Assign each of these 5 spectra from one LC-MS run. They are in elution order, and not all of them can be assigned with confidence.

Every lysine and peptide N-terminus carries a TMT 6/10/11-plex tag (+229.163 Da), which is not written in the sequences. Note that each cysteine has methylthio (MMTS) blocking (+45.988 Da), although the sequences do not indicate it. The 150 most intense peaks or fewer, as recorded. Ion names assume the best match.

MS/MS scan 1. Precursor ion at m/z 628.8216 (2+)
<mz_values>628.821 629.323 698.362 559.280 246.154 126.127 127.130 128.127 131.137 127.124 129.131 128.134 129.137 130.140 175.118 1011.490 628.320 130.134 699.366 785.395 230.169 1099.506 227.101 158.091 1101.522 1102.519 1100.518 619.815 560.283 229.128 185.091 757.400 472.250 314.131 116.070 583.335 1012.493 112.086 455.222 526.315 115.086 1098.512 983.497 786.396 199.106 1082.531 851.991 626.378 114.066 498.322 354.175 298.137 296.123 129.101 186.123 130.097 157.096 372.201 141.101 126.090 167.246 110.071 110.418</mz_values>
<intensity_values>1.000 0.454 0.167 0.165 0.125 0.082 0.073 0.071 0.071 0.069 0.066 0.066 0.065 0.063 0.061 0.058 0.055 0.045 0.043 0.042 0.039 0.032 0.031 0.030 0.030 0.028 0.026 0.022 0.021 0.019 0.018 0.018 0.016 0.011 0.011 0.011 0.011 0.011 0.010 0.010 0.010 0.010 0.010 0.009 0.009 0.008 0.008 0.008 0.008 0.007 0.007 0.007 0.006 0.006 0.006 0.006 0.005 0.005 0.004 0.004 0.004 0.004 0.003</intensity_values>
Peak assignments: no ion series assigned
ID: unassigned

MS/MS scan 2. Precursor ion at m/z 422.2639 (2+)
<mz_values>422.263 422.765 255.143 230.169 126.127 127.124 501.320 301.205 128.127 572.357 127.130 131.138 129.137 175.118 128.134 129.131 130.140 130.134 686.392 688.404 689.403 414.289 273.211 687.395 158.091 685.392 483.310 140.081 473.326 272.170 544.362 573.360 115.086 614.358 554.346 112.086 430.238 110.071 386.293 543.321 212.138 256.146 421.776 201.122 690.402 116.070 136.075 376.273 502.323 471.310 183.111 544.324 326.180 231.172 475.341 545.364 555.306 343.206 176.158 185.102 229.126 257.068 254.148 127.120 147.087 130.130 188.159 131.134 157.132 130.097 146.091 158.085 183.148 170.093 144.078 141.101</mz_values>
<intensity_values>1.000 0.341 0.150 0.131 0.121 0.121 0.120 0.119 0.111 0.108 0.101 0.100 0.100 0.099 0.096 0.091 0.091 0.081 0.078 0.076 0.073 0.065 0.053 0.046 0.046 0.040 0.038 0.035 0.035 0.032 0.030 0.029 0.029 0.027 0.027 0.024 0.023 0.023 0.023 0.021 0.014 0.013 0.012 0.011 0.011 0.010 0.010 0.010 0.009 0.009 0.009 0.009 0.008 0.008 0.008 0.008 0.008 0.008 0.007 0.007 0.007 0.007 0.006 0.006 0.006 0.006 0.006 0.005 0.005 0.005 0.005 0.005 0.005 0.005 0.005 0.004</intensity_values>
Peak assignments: no ion series assigned
ID: unassigned

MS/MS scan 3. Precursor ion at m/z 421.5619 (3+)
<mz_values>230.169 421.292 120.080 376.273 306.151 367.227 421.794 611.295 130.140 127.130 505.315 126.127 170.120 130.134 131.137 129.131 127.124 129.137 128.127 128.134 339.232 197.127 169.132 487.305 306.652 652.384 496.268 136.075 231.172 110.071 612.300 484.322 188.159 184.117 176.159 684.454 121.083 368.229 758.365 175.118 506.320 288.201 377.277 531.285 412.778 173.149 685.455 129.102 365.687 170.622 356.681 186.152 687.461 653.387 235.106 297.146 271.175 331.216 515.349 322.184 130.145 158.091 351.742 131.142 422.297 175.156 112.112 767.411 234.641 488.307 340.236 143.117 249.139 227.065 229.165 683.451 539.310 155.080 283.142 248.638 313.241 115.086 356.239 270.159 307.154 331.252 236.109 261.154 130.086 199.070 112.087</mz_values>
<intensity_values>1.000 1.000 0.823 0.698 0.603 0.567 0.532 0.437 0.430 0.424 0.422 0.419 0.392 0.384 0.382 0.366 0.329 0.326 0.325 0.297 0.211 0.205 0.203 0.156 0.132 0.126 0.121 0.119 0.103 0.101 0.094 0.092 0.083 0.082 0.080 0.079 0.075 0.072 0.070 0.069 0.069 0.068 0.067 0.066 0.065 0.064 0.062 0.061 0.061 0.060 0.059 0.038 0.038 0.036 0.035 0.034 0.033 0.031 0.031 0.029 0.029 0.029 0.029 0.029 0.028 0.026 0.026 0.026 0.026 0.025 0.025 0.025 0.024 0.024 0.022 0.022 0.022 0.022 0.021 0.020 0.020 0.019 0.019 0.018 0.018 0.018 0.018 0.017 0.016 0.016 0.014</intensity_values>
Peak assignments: no ion series assigned
ID: no confident match

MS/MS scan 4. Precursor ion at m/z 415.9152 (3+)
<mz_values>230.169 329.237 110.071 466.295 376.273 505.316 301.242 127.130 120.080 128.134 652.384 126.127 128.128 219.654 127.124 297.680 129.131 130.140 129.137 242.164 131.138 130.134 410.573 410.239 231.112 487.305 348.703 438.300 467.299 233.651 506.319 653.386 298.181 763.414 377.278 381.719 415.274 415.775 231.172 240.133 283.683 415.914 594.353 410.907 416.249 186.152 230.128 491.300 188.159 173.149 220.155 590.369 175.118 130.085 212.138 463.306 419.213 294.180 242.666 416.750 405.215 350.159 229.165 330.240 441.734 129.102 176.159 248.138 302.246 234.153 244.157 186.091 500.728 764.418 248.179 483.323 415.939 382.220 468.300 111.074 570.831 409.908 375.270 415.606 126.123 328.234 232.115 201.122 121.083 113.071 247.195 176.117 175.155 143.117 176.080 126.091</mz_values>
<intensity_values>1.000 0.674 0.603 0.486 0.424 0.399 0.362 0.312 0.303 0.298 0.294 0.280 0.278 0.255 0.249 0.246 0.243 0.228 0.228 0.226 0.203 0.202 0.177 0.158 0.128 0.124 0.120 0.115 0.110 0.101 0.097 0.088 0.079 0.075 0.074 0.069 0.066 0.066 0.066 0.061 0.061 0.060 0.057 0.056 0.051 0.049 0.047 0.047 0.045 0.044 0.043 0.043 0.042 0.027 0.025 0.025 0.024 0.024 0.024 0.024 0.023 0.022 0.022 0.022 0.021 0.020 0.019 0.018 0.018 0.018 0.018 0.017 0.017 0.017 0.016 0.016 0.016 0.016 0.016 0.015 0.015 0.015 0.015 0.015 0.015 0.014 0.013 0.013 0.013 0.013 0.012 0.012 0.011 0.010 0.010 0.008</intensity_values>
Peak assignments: no ion series assigned
ID: unknown

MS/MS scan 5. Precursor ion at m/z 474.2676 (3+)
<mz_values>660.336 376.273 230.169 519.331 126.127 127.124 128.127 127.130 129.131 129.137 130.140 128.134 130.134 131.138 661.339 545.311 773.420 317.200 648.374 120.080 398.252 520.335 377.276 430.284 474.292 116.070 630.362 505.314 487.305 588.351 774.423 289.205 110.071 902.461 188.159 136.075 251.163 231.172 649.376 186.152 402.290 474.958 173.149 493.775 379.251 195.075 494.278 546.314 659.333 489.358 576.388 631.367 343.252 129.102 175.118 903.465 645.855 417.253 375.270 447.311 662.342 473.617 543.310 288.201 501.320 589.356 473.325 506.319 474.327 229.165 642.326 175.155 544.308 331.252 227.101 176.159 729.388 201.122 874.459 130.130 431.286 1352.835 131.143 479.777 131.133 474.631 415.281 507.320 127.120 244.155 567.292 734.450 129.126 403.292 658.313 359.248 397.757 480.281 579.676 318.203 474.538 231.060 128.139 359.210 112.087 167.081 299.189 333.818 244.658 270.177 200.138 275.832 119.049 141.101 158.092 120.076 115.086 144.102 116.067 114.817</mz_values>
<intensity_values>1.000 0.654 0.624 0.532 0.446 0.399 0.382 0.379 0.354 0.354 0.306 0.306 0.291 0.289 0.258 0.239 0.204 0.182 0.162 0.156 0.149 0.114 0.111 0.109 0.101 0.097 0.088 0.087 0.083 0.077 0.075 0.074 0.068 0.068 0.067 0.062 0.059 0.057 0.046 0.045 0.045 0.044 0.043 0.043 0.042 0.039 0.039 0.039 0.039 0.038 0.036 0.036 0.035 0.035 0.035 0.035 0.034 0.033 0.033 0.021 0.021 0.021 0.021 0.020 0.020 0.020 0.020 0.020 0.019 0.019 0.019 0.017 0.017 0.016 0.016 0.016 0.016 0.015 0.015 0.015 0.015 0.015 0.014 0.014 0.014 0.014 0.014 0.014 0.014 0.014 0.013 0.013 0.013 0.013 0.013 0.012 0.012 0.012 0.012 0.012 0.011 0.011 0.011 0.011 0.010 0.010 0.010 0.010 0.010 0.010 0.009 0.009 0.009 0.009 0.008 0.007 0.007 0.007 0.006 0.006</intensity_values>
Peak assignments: no ion series assigned
ID: no peptide assigned

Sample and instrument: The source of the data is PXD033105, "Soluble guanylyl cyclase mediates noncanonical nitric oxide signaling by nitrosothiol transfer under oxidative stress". Species in the dataset: Mus musculus and Rattus norvegicus. Proteolytic enzyme: trypsin. Data acquired on Q Exactive HF.